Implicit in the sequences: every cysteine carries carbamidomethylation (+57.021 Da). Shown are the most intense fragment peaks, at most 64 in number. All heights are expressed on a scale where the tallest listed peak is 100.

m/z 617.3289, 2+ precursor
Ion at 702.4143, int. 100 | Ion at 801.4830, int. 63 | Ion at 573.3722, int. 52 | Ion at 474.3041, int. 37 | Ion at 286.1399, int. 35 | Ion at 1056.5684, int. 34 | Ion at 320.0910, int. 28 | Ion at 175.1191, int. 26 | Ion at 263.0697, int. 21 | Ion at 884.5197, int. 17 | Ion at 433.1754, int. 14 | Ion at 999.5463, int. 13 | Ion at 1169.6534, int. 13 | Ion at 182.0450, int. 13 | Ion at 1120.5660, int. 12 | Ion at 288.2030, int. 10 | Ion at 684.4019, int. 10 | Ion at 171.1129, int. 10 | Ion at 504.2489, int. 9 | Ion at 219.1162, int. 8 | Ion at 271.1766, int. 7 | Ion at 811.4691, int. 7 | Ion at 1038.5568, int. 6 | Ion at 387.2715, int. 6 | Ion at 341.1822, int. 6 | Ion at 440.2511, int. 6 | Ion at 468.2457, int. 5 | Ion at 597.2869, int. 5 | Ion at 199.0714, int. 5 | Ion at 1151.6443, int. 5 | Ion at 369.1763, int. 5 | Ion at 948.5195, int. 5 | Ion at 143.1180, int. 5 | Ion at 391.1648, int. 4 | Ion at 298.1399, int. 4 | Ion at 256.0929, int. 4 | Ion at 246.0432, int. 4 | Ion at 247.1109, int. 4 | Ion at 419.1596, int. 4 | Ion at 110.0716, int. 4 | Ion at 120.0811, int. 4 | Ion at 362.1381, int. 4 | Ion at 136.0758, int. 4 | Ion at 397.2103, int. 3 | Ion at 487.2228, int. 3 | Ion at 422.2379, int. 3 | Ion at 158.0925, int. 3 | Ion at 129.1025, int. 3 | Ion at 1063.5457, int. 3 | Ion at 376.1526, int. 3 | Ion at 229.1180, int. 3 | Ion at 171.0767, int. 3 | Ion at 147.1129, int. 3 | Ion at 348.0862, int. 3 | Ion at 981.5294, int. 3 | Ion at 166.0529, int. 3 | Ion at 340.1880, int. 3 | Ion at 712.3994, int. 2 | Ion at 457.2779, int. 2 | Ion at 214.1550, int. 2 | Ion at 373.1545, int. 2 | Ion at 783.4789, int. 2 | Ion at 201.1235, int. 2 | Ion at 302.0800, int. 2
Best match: LGDM[+15.9949]VEVSVLR
How sure: very high
Modified residues: oxidation on M4
Share of listed intensity explained: 81%
Bond coverage: 10 of 10
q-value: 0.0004
Peak labels: y1 at 175.1191 | y2 at 288.2030 | y3 at 387.2715 | y4 at 474.3041 | y5 at 573.3722 | y6 at 702.4143 | y7 at 801.4830 | y8 at 948.5195 | y9 at 1063.5457 | y10 at 1120.5660 | b2 at 171.1129 | b3 at 286.1399 | b4 at 433.1754 | y1-NH3 at 158.0925 | y2-NH3 at 271.1766 | y4-NH3 at 457.2779 | y6-H2O at 684.4019 | y7-H2O at 783.4789 | y8-CH4SO at 884.5197 | y9-CH4SO at 999.5463 | y10-CH4SO at 1056.5684 | b4-CH4SO at 369.1763 | b5-CH4SO at 468.2457 | b6-CH4SO at 597.2869 | a2 at 143.1180 | int(VE-CO) at 201.1235 | int(M[+15.9949]V-CO) at 219.1162 | int(VE) at 229.1180 | int(M[+15.9949]V) at 247.1109 | int(DM[+15.9949]) at 263.0697 | int(GDM[+15.9949]) at 320.0910 | int(DM[+15.9949]V) at 362.1381 | int(M[+15.9949]VE) at 376.1526 | int(GDM[+15.9949]V) at 419.1596

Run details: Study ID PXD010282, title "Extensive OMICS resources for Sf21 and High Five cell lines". Species listed for the study: Spodoptera frugiperda and Trichoplusia ni. The sample: strain: Sf21; material: cells; extract: tryptic peptides, high pH reversed-phase prefractionated; method: MaxQuant Andromeda peak list, HCD FTMS. Digestion of the proteins employed trypsin. Fragments with a clear isotope pattern were recalculated as singly charged ions.